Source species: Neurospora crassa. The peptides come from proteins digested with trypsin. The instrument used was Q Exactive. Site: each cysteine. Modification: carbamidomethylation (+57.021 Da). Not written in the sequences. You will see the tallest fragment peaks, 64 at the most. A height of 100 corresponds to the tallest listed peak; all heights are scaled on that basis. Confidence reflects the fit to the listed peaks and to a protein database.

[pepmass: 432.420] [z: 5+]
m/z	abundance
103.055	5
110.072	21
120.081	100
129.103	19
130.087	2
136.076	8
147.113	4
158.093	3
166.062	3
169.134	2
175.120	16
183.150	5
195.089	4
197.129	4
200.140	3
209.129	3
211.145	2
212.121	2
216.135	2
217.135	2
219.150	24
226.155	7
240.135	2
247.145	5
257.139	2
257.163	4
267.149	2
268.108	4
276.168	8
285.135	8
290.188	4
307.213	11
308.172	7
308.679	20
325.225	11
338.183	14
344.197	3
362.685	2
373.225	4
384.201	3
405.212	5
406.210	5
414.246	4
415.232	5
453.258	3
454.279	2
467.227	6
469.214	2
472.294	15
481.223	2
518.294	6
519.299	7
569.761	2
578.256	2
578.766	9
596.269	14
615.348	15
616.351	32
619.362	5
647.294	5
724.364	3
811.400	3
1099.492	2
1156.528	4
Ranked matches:
- KPVFFVFHGGSGSSKEEYR (99%)
Theoretical neutral mass: 2157.0643 Da; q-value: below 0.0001; Stretches of unproven order: K1-P2, V6-F7, G10-S13
Matched peaks: {"F immonium": 120.081, "int(VF-CO)": 219.150, "H immonium": 110.072, "y1": 175.120, "b4": 472.294, "y2": 338.183, "y4": 596.269, "b3": 325.225, "b3-H2O": 307.213, "y11²⁺": 578.766, "int(FH)": 285.135, "Y immonium": 136.076, "b2": 226.155, "y3": 467.227, "int(VF)": 247.145, "b5": 619.362, "y12²⁺": 647.294, "int(PV)": 197.129, "y11": 1156.528, "int(HG)": 195.089, "y6": 811.400, "b2-NH3": 209.129, "int(PVF)": 344.197, "y5": 724.364, "y1-NH3": 158.093, "int(VFH)": 384.201, "y4-H2O": 578.256, "int(FH-CO)": 257.139, "y11-H2O²⁺": 569.761, "b4-H2O": 454.279, "int(SK)": 216.135, "int(PV-CO)": 169.134, "y5²⁺": 362.685, "y10": 1099.492}